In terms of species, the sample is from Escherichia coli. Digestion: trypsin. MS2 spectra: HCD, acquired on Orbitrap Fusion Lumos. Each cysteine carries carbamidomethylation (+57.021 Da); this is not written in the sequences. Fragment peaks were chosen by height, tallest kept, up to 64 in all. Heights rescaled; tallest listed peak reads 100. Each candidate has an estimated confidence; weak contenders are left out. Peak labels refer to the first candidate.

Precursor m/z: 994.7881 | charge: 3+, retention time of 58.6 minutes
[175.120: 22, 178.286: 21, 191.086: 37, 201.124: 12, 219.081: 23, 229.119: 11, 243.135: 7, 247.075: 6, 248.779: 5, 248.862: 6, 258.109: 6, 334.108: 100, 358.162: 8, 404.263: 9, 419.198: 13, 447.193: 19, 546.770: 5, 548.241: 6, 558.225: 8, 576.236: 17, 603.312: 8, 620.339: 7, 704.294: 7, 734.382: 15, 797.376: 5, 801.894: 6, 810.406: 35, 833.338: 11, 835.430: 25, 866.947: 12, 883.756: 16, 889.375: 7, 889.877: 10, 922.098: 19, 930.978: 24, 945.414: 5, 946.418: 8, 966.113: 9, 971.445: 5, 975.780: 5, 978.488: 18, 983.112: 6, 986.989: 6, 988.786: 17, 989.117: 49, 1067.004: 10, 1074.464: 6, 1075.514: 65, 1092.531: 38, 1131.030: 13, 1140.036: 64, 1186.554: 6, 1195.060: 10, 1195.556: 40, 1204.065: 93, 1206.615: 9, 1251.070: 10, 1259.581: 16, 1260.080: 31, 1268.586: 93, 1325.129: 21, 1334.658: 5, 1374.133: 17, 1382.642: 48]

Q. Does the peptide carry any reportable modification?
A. Yes. Reportable: methylation on E17.

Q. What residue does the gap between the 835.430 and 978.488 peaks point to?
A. The gap amounts to 143.058; the matching residue is glutamate (E) with methylation at residue mass 143.058.

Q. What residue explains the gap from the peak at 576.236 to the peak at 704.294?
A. It works out to 128.058, which fits glutamine (Q) (residue mass 128.059).

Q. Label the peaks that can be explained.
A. {"175.120": "y(1) +R", "404.263": "y(3) +TK", "620.339": "y(5) +SE", "734.382": "y(6) +N", "835.430": "y(7) +T", "978.488": "y(8) +E(me)", "1092.531": "y(9) +N", "546.770": "y(9)^2", "603.312": "y(10)^2 +L", "1334.658": "y(11) +E", "810.406": "y(13)^2 +RE", "866.947": "y(14)^2 +L", "930.978": "y(15)^2 +Q", "1075.514": "y(17)^2 +CE", "1140.036": "y(18)^2 +E", "1204.065": "y(19)^2 +Q", "1268.586": "y(20)^2 +E", "1325.129": "y(21)^2 +L", "883.756": "y(21)^3", "1382.642": "y(22)^2 +D", "922.098": "y(22)^3", "219.081": "b(2) +SM", "334.108": "b(3) +D", "447.193": "b(4) +L", "576.236": "b(5) +E", "704.294": "b(6) +Q", "833.338": "b(7) +E", "889.375": "b(14)^2", "1074.464": "b(17)^2 +LNE(me)", "801.894": "y(13)-NH3^2", "986.989": "y(16)-NH3^2", "1067.004": "y(17)-NH3^2", "1131.030": "y(18)-H2O^2", "1195.060": "y(19)-H2O^2", "1195.556": "y(19)-NH3^2", "1259.581": "y(20)-H2O^2", "1260.080": "y(20)-NH3^2", "1374.133": "y(22)-NH3^2", "558.225": "b(5)-H2O", "191.086": "a(2)", "419.198": "a(4)", "548.241": "a(5)", "988.786": "precursor-H2O^3", "989.117": "precursor-NH3^3", "201.124": "int(DL-CO)", "229.119": "int(DL)", "243.135": "int(LE)", "247.075": "int(MD)", "258.109": "int(EQ)", "358.162": "int(DLE)", "889.877": "b(14)^2 iso1"}

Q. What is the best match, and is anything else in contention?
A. SMDLEQECEQLREELNE(me)TNSETKR (confidence 90%)